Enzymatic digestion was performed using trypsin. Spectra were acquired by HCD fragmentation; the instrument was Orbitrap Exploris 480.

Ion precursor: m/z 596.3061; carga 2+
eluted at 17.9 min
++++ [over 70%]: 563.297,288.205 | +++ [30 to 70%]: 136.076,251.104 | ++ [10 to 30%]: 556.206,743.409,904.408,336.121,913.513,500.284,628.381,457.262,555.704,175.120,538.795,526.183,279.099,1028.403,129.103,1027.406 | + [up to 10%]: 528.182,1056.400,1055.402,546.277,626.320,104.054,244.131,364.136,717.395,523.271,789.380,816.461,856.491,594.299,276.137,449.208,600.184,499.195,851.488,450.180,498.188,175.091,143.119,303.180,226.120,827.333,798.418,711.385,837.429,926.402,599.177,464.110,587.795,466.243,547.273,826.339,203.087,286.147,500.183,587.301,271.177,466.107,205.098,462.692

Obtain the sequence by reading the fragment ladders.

The precursor appears at m/z 596.3061 with charge 2+; its neutral mass is 1190.598 Da.

y ions read from the C-terminal end; the starting point is water plus a proton (19.018):
y1 175.120: +156.102 = R
y2 288.205: +113.085 = L/I
y4 500.284: +212.079 = perhaps D + P (order unknown)
y5 628.381: +128.097 = K
y6 743.409: +115.028 = D
y7 856.491: +113.082 = L/I
y8 913.513: +57.022 = G
Delta (MH+ - last y): 278.09 = perhaps D + Y, or F + M, or M + M(+15.99) (order unknown)

The b-ion series, read from the N-terminus, with a start of 1.007 (one proton):
b2 279.099: +278.092 = perhaps D + Y, or F + M, or M + M(+15.99) (order unknown)
b3 336.121: +57.022 = G
b4 449.208: +113.087 = L/I
b? 789.380: +340.172 = an unresolved gap
b? 904.408: +115.028 = D
Last b ion to MH+ minus water: 269.19 = perhaps L/I + R (order unknown)

Joining the ladders at b 789.380 and y 500.284: 97.05 = P

Sequence with mass gaps: {278.092}GLDKPDLR. L = Leu or Ile.

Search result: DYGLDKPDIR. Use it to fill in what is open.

278.092 Da is DY, whose residues add up to 278.090.
The peptide's calculated mass is 1190.593 Da.

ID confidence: very high
Peak identities:
ion	m/z
immonium Y	136.076
y1	175.120
int(DK)	244.131
a2	251.104
y2-NH3	271.177
b2	279.099
y2	288.205
b3	336.121
b4	449.208
y8^2	457.262
y4	500.284
y9^2	538.795
precursor-H2O^2	587.301
precursor-NH3^2	587.795
y5	628.381
y6	743.409
b7	789.380
y7	856.491
b8	904.408
y8	913.513